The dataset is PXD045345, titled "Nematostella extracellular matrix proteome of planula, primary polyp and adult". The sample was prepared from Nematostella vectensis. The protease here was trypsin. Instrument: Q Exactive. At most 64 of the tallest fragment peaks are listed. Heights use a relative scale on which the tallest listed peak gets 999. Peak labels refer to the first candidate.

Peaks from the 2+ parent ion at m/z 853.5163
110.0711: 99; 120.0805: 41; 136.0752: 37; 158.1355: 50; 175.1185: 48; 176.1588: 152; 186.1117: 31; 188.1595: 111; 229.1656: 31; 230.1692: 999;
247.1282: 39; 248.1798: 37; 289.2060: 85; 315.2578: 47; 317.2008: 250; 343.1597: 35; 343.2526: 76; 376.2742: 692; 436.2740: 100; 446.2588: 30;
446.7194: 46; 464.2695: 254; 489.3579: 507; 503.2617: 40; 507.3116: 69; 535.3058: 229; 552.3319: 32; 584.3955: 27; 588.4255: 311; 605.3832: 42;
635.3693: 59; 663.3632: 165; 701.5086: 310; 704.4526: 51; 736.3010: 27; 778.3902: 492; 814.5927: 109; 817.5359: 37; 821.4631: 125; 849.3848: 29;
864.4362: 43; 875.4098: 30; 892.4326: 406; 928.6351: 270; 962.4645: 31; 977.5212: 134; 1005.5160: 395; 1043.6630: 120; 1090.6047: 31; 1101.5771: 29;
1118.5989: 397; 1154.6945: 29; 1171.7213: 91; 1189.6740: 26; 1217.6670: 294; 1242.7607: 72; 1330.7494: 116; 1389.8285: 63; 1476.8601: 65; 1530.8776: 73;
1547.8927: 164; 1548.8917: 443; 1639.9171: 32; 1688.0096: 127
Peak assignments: 376.2742 [y1 +K(+229.16)], 489.3579 [y2 +L], 588.4255 [y3 +V], 701.5086 [y4 +L], 814.5927 [y5 +I], 928.6351 [y6 +N], 1043.6630 [y7 +D], 1171.7213 [y8 +Q], 1242.7607 [y9 +A], 1389.8285 [y10 +F], 317.2008 [b1 +(+229.16)-S], 464.2695 [b2 +F], 535.3058 [b3 +A], 663.3632 [b4 +Q], 778.3902 [b5 +D], 892.4326 [b6 +N], 1005.5160 [b7 +I], 1118.5989 [b8 +L], 1217.6670 [b9 +V], 1330.7494 [b10 +L], 1154.6945 [y8-NH3], 446.2588 [b2-H2O], 875.4098 [b6-NH3], 1101.5771 [b8-NH3], 289.2060 [a1], 436.2740 [a2], 507.3116 [a3], 635.3693 [a4], 864.4362 [a6], 977.5212 [a7], 1090.6047 [a8], 1189.6740 [a9], 343.1597 [int DNI], 120.0805 [imm. F], 230.1692 [cleaved tag]
Candidates:
1. (+229.16)-SFAQDNILVLK(+229.16) - 0.99
Modifications: a TMT 6/10/11-plex tag on the N-terminus and a TMT 6/10/11-plex tag on K11
Chemical formula: C73[13C]8H134N16[15N]2O21
Mass error: +0.0 ppm
Share of listed intensity explained: 77%
Cleavages seen: 10 of 10
Neutral mass: 1705.018 Da
Order not shown by the fragments: none